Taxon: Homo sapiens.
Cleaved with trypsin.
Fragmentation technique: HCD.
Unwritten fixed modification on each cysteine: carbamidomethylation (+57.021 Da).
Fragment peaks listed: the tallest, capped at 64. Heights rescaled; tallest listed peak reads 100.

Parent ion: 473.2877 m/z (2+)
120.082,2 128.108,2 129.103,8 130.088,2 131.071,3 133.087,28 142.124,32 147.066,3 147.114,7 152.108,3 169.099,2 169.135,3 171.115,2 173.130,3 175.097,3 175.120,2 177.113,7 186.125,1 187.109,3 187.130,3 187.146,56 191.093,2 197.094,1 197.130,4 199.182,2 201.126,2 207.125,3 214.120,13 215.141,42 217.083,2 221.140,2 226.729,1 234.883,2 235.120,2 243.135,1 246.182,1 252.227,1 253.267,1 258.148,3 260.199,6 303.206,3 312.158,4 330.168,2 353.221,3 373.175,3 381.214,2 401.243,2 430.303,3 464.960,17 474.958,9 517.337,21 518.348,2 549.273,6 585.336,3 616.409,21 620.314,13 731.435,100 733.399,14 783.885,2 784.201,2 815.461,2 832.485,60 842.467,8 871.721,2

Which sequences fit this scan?
* ITN(+0.98)VSAVIK	very high, 99%

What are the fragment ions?
  731.435 y7+
  832.485 y8+
  187.146 a2+
  215.141 b2+
  517.337 y5+
  616.409 y6+
  129.103 y1-H2O+
  147.114 y1+
  260.199 y2+
  312.158 b3-H2O+
  197.130 b2-H2O+
  373.175 int. N(+0.98)VSA
  430.303 y4+
  187.109 int. VS
  258.148 int. VSA
  330.168 b3+
  130.088 y1-NH3+
  815.461 y8-NH3+
  169.099 int. VS-H2O
  217.083 int. TN(+0.98)
  171.115 int. AV

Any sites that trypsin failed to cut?
No, none.